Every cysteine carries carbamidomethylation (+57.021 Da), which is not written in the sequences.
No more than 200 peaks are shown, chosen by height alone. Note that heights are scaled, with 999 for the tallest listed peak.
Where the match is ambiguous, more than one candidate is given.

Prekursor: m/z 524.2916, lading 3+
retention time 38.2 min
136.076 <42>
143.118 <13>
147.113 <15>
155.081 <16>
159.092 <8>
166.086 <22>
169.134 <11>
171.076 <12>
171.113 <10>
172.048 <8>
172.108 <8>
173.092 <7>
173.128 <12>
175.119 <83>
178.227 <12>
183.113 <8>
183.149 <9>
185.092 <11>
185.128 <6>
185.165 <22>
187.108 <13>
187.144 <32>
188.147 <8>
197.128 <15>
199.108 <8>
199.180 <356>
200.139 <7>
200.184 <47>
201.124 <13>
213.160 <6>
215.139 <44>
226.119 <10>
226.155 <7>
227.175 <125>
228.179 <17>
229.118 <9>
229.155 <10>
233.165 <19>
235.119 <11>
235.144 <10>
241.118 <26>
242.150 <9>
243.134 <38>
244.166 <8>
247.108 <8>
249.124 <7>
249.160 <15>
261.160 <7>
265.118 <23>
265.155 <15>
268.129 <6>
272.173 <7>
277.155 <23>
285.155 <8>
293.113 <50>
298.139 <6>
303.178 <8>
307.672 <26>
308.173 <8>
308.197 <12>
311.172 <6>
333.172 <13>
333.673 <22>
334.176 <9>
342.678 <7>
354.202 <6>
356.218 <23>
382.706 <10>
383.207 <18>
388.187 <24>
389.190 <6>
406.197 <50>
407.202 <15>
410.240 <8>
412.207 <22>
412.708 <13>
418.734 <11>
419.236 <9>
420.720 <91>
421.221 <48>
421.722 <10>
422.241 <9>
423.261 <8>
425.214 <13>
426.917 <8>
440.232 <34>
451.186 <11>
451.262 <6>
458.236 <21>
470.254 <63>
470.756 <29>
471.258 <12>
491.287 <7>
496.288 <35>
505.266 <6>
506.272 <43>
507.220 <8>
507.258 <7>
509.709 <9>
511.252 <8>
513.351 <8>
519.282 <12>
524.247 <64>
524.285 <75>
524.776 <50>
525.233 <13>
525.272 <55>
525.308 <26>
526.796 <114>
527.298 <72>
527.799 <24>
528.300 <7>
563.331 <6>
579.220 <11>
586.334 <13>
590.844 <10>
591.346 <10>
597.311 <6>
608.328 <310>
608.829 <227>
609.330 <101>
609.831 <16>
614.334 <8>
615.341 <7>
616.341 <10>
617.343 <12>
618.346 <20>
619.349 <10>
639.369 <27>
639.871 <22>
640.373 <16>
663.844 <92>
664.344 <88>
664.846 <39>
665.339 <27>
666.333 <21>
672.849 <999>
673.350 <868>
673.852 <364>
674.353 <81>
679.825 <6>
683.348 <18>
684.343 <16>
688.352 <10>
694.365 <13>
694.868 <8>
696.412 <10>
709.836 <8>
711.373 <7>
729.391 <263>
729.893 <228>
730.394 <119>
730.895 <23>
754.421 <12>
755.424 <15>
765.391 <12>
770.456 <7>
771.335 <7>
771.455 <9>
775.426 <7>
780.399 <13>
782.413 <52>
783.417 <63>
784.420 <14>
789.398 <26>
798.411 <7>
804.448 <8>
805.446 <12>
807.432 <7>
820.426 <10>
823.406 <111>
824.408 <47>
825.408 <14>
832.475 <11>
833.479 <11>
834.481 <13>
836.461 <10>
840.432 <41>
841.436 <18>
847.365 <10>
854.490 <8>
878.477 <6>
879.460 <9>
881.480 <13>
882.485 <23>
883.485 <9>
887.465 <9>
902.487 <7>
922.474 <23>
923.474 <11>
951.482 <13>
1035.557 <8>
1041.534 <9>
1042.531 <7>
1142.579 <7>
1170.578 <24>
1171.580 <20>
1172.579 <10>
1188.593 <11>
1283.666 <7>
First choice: IIEYLVPERGPER, 0.99
Elemental formula: C71H115N19O21 | Mass error: +0.9 ppm | Share of listed intensity explained: 75% | Protein match: Formimidoyltransferase-cyclodeaminase (FTCD, O95954) | Location: 321-333 | Organism: Homo sapiens | Measured neutral mass: 1569.853 Da
Explained peaks:
ion	m/z
Imm-Y	136.076
int. GP	155.081
int. VP-CO	169.134
y1	175.119
int. LV-CO	185.165
int. VP	197.128
a2	199.180
a2 M+1	200.184
int. LV	213.160
int. IE-CO	215.139
b2	227.175
b2 M+1	228.179
int. IE	243.134
int. YL-CO	249.160
int. EY-CO	265.118
int. YL	277.155
int. EY	293.113
y5²⁺	307.672
y5²⁺ M+1	308.173
b3	356.218
y3-H2O	383.207
int. IEY-H2O	388.187
int. IEY-H2O M+1	389.190
int. IEY	406.197
int. IEY M+1	407.202
y7-NH3²⁺	412.207
y7-NH3²⁺ M+1	412.708
y7²⁺	420.720
y7²⁺ M+1	421.221
y7²⁺ M+2	421.722
y4	458.236
y8²⁺	470.254
y8²⁺ M+1	470.756
y8²⁺ M+2	471.258
a4	491.287
int. EYLV	505.266
b4	519.282
y9²⁺	526.796
y9²⁺ M+1	527.298
y9²⁺ M+2	527.799
y9²⁺ M+3	528.300
y5-NH3	597.311
y10²⁺	608.328
y10²⁺ M+1	608.829
y10²⁺ M+2	609.330
y10²⁺ M+3	609.831
y5	614.334
y5 M+1	615.341
y11-H2O²⁺	663.844
y11-H2O²⁺ M+1	664.344
y11-H2O²⁺ M+2	664.846
y11²⁺	672.849
y11²⁺ M+1	673.350
y11²⁺ M+2	673.852
y11²⁺ M+3	674.353
y12²⁺	729.391
y12²⁺ M+1	729.893
y12²⁺ M+2	730.394
y12²⁺ M+3	730.895
y7-NH3	823.406
y7-NH3 M+1	824.408
y7-NH3 M+2	825.408
y7	840.432
y7 M+1	841.436
y8-NH3	922.474
y8-NH3 M+1	923.474
y9-NH3	1035.557

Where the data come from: The sample was sourced from Homo sapiens. Proteolysis was carried out with trypsin. Peptides were fragmented with HCD and the spectra were recorded on Orbitrap Fusion Lumos.